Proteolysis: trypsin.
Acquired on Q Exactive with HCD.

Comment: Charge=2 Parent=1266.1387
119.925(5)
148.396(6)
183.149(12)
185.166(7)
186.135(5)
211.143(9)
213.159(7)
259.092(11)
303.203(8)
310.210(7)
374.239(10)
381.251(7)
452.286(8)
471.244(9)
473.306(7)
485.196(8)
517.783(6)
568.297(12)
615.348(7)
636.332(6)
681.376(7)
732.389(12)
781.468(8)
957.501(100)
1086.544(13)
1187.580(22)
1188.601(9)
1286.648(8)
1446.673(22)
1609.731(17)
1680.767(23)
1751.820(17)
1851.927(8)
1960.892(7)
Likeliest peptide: LVEEPIVAAYC[Carbamidomethyl]VTEPGAGSDVAGVK
Match probability: 99%
Modifications: carbamidomethylation on C11; Precursor mass error: +0.1 ppm; Explained intensity: 86%; Bonds covered: 16 of 24; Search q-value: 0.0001; Order taken from the database: L1-V2, P15-A17, G18-D20, G23-K25
Ions assigned:
119.925(5) (?)
148.396(6) (?)
183.149(12) (int PI-CO)
185.166(7) (a2)
186.135(5) (?)
211.143(9) (int PI)
213.159(7) (b2)
259.092(11) (int EE)
303.203(8) (y3)
310.210(7) (int PIV)
374.239(10) (y4)
381.251(7) (int PIVA)
452.286(8) (int PIVAA)
471.244(9) (b4)
473.306(7) (y5)
485.196(8) (int PGAGSD)
517.783(6) (?)
568.297(12) (b5)
615.348(7) (int PIVAAY)
636.332(6) (?)
681.376(7) (b6)
732.389(12) (y8)
781.468(8) (?)
957.501(100) (y11)
1086.544(13) (y12)
1187.580(22) (y13)
1188.601(9) (?)
1286.648(8) (y14)
1446.673(22) (y15)
1609.731(17) (y16)
1680.767(23) (y17)
1751.820(17) (y18)
1851.927(8) (?)
1960.892(7) (?)